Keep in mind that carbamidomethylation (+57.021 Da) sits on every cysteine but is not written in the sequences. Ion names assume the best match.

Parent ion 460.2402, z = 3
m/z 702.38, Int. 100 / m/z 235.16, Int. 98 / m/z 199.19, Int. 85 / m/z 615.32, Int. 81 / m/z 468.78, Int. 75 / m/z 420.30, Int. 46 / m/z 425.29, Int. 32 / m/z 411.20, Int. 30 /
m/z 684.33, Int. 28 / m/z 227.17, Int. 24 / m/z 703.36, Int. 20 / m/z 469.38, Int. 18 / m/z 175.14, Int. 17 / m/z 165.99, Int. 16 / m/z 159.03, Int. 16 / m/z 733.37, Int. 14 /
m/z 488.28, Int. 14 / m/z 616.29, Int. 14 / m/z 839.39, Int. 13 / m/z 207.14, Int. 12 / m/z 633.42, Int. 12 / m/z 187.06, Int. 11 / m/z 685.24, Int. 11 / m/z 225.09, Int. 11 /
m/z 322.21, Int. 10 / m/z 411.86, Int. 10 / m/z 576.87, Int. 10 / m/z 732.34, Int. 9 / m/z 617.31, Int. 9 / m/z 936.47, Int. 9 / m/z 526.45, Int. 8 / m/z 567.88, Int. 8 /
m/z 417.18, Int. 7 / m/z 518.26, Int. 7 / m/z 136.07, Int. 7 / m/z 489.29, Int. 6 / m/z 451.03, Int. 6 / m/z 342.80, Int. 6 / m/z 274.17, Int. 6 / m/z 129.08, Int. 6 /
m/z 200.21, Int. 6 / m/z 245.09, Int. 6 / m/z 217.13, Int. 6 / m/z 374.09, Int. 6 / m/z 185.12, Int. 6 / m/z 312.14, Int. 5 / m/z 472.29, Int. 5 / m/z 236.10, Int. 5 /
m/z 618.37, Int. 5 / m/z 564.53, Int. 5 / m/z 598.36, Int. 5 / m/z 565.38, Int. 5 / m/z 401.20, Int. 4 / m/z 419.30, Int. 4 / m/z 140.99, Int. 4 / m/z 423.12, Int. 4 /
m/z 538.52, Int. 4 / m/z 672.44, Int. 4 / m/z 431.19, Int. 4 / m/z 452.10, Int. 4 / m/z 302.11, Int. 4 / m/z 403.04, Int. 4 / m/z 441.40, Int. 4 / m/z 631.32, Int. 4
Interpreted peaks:
702.38: y6
199.19: a2
615.32: y5
468.78: y8^2
420.30: y7^2
425.29: b4-H2O
411.20: y7-H2O^2
684.33: y6-H2O
227.17: b2
703.36: y6 13C
175.14: y1
616.29: y5 13C
839.39: y7
633.42: y11^2
685.24: y6-H2O 13C
576.87: y10^2
936.47: y8
526.45: y9^2
518.26: y4
598.36: y5-NH3
Plausible peptides:
- LLTDPHSPSQQR (99%)
PTMs: none; Elemental formula: C58H95N19O20; Share of listed intensity explained: 60%; Bonds covered: 9 of 11; Neutral mass: 1377.699 Da

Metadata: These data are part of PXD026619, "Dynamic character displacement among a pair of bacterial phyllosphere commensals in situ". The study's record names Rhizobium sp. Leaf68 and Sphingomonas sp. Leaf257. Protease: trypsin. Fragmentation by HCD; spectra measured on Orbitrap Fusion. MS2 resolution: low (0.5 m/z tolerance).